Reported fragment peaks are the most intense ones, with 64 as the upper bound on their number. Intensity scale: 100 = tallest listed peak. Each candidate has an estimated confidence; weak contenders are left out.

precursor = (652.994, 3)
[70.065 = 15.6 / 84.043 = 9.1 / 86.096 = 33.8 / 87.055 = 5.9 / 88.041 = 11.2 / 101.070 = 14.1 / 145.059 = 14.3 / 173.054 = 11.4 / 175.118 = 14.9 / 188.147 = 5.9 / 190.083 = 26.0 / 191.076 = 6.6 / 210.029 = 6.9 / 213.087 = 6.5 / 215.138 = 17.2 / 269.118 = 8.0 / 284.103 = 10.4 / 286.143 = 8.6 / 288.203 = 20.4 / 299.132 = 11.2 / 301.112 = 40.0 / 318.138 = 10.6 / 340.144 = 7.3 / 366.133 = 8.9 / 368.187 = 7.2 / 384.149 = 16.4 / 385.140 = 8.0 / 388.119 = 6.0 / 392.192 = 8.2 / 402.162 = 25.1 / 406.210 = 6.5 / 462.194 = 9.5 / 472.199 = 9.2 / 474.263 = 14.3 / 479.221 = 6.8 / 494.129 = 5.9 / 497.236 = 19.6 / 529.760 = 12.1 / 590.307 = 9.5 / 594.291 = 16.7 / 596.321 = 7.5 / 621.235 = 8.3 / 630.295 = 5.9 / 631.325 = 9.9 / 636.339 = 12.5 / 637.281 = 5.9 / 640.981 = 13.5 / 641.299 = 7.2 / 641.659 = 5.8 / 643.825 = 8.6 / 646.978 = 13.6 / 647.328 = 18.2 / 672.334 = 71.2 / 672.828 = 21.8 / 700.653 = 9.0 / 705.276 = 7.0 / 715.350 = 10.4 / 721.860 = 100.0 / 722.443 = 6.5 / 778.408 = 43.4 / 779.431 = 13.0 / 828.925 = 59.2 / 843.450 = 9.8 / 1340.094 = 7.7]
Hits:
1) DGQTIVGVETDRPN(+0.98)GELR [fairly confident]
Molecular formula: C80H133N25O32; Monoisotopic mass: 1955.9548 Da; Explained intensity: 64%; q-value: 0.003; From protein: FAD-dependent oxidoreductase (fixC, I3R5W1); Location: 158-175; Taxon: Haloferax mediterranei; Stretches of unproven order: D1-G2, T10-N14, G15-E16
Fragment assignments: imm. P (70.065); imm. E-18 (84.043); imm. L/I (86.096); a1 (88.041); imm. Q (101.070); a2 (145.059); b2 (173.054); y1 (175.118); int(PN(+0.98)) (213.087); int(TI) (215.138); y5-18^2+ (286.143); y2 (288.203); b3 (301.112); b4-18 (384.149); b4-17 (385.140); b4 (402.162); y4 (474.263); b5-18 (497.236); y9^2+ (529.760); y10^2+ (594.291); y11^2+ (643.825); p-18^3+ (646.978); y12^2+ (672.334); y13^2+ (721.860); y14^2+ (778.408); y15^2+ (828.925)

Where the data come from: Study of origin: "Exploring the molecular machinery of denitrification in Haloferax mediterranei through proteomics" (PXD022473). organism=Haloferax mediterranei ATCC 33500. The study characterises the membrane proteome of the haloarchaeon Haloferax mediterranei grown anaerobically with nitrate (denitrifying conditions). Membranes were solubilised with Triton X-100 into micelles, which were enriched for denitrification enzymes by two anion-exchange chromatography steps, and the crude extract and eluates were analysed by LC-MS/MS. The sample: strain: R-4 (ATCC 33500); material: membrane fraction (detergent micelles); genotype: wild type; treatment: anaerobic with 50 mM nitrate (denitrifying); time: 6 days anaerobic incubation; medium: 20% salt water with 0.5% yeast extract; extract: Triton X-100 solubilised membrane proteins; method: reversed-phase peptide LC, positive ESI QTOF, Auto MS/MS. Digested with trypsin. Peptides were fragmented with CID.